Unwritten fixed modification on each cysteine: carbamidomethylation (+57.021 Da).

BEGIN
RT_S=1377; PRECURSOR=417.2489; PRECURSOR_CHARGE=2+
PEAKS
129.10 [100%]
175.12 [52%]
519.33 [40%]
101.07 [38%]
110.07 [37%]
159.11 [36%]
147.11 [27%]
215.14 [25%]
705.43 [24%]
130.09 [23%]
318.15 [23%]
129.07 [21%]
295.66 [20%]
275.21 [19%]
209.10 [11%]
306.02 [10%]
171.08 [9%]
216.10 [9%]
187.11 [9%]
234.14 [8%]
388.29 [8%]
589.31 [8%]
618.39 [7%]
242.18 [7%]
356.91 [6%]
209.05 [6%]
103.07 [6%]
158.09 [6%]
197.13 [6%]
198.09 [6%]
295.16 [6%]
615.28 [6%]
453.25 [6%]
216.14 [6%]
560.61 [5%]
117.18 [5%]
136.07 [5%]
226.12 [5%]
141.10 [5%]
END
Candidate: GASVMIKK, probability 99%
Elemental formula: C36H68N10O10S
Mass error: -1.0 ppm
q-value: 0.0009
Protein: DmX-like protein 1 (DMXL1, Q9Y485)
Protein positions: 2735-2742
Neutral mass: 832.483 Da
Peak assignments:
mz,ion
147.11,y1
275.21,y2
388.29,y3
519.33,y4
618.39,y5
705.43,y6
129.07,b2
216.10,b3
129.10,y1-H2O
130.09,y1-NH3
198.09,b3-H2O
101.07,a2
318.15,int(SVM)

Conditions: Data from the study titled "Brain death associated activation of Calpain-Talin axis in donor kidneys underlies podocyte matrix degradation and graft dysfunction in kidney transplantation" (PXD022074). The sample originates from Homo sapiens. Conditions of this sample: run type: fraction series; material: kidney cortex biopsy, pooled; fraction: gel slice 03. Proteolysis was carried out with trypsin. MS used: Q Exactive HF.